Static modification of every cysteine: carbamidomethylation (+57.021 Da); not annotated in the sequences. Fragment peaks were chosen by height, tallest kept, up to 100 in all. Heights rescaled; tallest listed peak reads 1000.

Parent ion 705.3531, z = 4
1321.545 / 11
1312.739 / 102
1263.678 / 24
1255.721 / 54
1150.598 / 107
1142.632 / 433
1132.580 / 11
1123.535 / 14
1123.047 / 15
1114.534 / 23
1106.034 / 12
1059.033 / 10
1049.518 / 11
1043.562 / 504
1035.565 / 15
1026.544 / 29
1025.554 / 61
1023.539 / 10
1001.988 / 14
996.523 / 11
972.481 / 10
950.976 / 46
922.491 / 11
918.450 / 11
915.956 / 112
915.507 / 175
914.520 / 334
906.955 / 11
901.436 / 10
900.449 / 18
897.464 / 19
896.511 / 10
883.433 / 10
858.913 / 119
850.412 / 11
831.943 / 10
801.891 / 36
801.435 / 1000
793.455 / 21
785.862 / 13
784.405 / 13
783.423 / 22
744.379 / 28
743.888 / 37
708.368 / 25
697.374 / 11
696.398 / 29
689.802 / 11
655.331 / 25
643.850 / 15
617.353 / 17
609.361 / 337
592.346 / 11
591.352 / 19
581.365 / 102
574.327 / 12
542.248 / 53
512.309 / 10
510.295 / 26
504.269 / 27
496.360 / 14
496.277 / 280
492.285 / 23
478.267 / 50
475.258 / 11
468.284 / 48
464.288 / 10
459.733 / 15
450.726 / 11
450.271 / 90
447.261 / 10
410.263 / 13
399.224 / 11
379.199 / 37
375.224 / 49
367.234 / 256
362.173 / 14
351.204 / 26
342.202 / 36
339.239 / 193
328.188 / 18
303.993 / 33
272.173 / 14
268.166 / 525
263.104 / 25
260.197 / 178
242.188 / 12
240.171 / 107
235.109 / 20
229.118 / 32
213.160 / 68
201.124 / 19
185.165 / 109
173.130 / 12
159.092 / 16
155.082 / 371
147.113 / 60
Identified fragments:
147.113  y1
260.197  y2
643.850  y10 2+
708.368  y11 2+
743.888  y12 2+
858.913  y14 2+
950.976  y16 2+
1123.047  y19 2+
213.160  b2
328.188  b3
475.258  b4
574.327  b5
918.450  b8
242.188  y2-H2O
850.412  y14-NH3 2+
906.955  y15-NH3 2+
1049.518  y18-H2O 2+
1114.534  y19-NH3 2+
900.449  b8-H2O
901.436  b8-NH3
972.481  b9-NH3
185.165  a2
447.261  a4
Peptide: VIDFVENTALDDAEEESFRQLHLK, 0.90
Mass error: +0.4 ppm; Bond coverage: 11 of 23; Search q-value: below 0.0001; Protein: Reticulocalbin-2 (RCN2, Q0VCQ9); Species: Bos taurus; Measured neutral mass: 2817.383 Da; Order taken from the database: V1-I2, E6-T8, A9-L10, E15-H22
Further peaks fit a co-eluting peptide: PGIVELPSLEDLK (2+), giving b2 155.082, b3 268.166, b4 367.234, y3 375.224, b5 496.277, y4 504.269, b6 609.361, y5 617.353, y7 801.435, y8 914.520, y9 1043.562, y10 1142.632, b11 1150.598, y11 1255.721, b12 1263.678, y12 1312.739

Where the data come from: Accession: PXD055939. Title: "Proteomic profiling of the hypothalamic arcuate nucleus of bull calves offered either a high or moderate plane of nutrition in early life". Sample origin: Bos taurus. Sample details: material: hypothalamic arcuate nucleus. Protease: trypsin. Peptides were fragmented with HCD and the spectra were recorded on Q Exactive HF.